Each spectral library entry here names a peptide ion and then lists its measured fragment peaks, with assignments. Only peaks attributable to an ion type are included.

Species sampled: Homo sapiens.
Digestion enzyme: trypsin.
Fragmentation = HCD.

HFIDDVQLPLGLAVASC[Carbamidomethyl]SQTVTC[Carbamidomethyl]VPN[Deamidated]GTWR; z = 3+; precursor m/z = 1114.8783
• 110.072 → 8 immonium H
• 120.081 → 11 immonium F
• 159.091 → 4 immonium W
• 171.113 → 5 int(LG)
• 175.119 → 13 y1
• 183.149 → 8 int(LP-CO)
• 211.144 → 5 int(LP)
• 242.150 → 5 int(QL)
• 248.070 → 4 int(SC[Carbamidomethyl])
• 257.139 → 5 a2
• 268.165 → 19 int(PLG)
• 285.134 → 10 b2
• 361.198 → 5 y2
• 380.208 → 5 b3-H2O
• 381.250 → 8 int(LPLG)
• 452.288 → 10 int(QLPL)
• 513.248 → 5 b4
• 519.268 → 63 y4
• 551.355 → 6 int(PLGLAV)
• 628.270 → 8 b5
• 634.294 → 21 y5
• 713.333 → 10 y6-H2O
• 714.325 → 10 y6-NH3
• 727.341 → 12 b6
• 731.346 → 100 y6
• 830.417 → 7 y7
• 855.398 → 26 b7
• 940.490 → 7 a8
• 968.483 → 47 b8
• 990.444 → 10 y8
• 1091.493 → 23 y9
• 1190.563 → 7 y10
• 1235.642 → 7 b11
• 1291.606 → 5 y11
• 1348.724 → 4 b12
Certainty: 99%